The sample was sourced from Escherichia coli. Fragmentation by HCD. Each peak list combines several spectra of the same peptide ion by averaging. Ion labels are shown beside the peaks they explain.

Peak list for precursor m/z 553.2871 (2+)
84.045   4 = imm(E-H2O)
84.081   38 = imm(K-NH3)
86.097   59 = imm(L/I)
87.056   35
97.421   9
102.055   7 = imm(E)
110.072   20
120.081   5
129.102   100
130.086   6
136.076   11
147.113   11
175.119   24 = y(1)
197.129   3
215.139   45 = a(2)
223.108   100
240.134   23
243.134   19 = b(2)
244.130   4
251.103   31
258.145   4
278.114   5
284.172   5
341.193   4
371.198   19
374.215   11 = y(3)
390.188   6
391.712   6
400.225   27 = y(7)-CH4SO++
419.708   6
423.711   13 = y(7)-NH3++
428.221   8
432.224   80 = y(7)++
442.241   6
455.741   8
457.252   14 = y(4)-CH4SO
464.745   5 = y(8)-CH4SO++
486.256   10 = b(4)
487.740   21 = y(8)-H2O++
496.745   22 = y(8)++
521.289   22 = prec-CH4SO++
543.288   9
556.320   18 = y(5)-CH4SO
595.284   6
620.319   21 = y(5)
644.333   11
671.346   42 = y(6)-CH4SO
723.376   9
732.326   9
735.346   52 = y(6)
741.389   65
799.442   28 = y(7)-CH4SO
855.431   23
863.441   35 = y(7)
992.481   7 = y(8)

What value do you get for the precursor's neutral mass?
1104.560 Da, where the mass equals 2 times (m/z − 1.00728).

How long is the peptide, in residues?
Peptide length = 9 residues.

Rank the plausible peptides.
LEKDVM[+15.9949]AQR
Reliability: very strong, 99%

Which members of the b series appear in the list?
b2 and b4.